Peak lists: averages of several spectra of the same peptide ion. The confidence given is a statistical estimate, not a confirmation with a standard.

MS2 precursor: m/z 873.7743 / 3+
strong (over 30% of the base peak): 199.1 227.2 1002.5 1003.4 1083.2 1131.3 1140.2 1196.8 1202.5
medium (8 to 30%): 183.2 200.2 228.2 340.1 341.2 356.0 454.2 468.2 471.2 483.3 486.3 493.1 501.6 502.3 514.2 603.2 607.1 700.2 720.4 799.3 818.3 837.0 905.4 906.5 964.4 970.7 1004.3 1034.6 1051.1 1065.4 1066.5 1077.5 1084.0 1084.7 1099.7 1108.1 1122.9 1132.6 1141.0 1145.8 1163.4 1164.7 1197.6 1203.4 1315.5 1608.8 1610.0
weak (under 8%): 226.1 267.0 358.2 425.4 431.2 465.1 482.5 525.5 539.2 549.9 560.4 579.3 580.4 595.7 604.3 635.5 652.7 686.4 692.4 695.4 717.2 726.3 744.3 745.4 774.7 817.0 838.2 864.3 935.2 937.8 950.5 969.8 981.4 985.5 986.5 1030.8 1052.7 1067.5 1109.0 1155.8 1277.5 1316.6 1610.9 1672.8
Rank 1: LLIN[Deamidated]PEEHPM[Oxidation]LIAEPSTNTAQQR
Match confidence: secure
Modifications: deamidation on N4 and oxidation on M10
Formula: C112H183N31O39S
Calculated monoisotopic mass: 2618.3010 Da
Backbone bonds with an ion: 15 of 22
Order not shown by the fragments: E6-H8, P9-L11, Q21-R23
Peaks accounted for:
| m/z | ion |
|---|---|
| 431.2 | y3 |
| 502.3 | y4 |
| 603.2 | y5 |
| 717.2 | y6 |
| 818.3 | y7 |
| 905.4 | y8 |
| 1002.5 | y9 |
| 1131.3 | y10 |
| 1202.5 | y11 |
| 1315.5 | y12 |
| 1672.8 | y15 |
| 837.0 | y15²⁺ |
| 1034.6 | y18²⁺ |
| 1083.2 | y19²⁺ |
| 1140.2 | y20²⁺ |
| 1196.8 | y21²⁺ |
| 227.2 | b2 |
| 340.1 | b3 |
| 652.7 | b11²⁺ |
| 985.5 | y9-NH3 |
| 199.1 | a2 |
| 700.2 | y6-NH3 or b12-H2O²⁺ |
| 906.5 | y8 M+1 |
| 1003.4 | y9 M+1 |
| 1203.4 | y11 M+1 |
| 1316.6 | y12 M+1 |

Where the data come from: The biological source of the sample is Zea mays. Fragmentation used: HCD. Fragments were measured at unit resolution, so match them within 0.5 m/z.